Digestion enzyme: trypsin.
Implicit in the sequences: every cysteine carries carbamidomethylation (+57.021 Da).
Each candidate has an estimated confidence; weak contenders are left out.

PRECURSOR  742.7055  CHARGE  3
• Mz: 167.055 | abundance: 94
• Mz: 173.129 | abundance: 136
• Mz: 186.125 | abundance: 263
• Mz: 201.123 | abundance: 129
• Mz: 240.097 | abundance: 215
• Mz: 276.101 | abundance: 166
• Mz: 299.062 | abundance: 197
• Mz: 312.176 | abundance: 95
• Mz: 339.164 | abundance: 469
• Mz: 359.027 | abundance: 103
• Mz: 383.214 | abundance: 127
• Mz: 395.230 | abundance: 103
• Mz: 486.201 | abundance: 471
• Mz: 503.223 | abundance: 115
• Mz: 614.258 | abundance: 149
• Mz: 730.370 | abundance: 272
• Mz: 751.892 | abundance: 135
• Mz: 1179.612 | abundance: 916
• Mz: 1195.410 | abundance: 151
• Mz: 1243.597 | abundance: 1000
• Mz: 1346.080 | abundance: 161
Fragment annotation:
* 1243.60 = y11
* 1179.61 = y11-CH4SO
* 486.20 = b4
* 339.16 = b3
* 730.37 = y6
* 186.13 = internal-GK
* 240.10 = b2
* 276.10 = internal-M(+15.99)Q
* 614.26 = b5
* 173.13 = internal-VT-CO
* 201.12 = internal-VT
* 383.21 = y3
* 503.22 = internal-QVM(+15.99)Q
Hits: {"(-17.03)-QQVM(+15.99)QIAGKPSTEVTM(+15.99)VHAR": "probable"}
Mods: cyclisation to pyroglutamate on the N-terminus, oxidation on M4 and oxidation on M16
Formula: C93H156N28O31S2
Monoisotopic mass: 2225.0933 Da
Mass error: +0.6 ppm
Explained intensity: 81%
Measured neutral mass: 2225.095 Da
Order taken from the database: Q1-Q2, I6-K9, P10-V14, T15-V17, H18-R20